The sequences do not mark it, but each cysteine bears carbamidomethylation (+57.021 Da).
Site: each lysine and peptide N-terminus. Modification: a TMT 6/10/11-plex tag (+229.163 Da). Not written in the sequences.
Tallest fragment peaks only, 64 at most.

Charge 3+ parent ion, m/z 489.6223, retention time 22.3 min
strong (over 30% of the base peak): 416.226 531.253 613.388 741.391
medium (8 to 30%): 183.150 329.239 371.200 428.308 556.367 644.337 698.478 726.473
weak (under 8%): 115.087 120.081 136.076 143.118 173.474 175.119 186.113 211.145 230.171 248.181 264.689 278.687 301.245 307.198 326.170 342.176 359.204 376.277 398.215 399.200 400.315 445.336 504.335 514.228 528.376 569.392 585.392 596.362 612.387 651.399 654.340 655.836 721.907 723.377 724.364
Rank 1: VVQGLPIDGPSR
Probability: 99%
Modifications: only the fixed ones
Chemical formula: C62[13C]4H112N17[15N]O19
Cleavages seen: 10 of 11
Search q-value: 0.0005
Residues the ladder does not order: P10-S11
Ion assignments: {"613.39": "b4", "741.39": "y7", "416.23": "y4", "531.25": "y5", "726.47": "b5", "644.34": "y6", "183.15": "internal LP-CO", "556.37": "b3", "428.31": "b2", "698.48": "a5", "371.20": "y7^2", "329.24": "b1", "230.17": "cleaved tag", "301.25": "a1", "211.15": "internal LP", "585.39": "a4", "326.17": "internal PID", "724.36": "y7-NH3", "175.12": "y1", "399.20": "y4-NH3", "359.20": "y3", "514.23": "y5-NH3", "400.32": "a2", "528.38": "a3", "723.38": "y7-H2O", "342.18": "y3-NH3", "596.36": "b4-NH3", "398.22": "y4-H2O"}

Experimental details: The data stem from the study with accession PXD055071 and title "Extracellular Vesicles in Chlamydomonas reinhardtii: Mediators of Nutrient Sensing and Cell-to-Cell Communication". Species sampled: Chlamydomonas reinhardtii. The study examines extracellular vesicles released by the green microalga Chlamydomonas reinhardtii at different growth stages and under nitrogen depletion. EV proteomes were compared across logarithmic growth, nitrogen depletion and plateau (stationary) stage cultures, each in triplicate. Sample details: material: extracellular vesicles from culture medium. The sample was digested using trypsin. These are HCD spectra acquired on Orbitrap Fusion.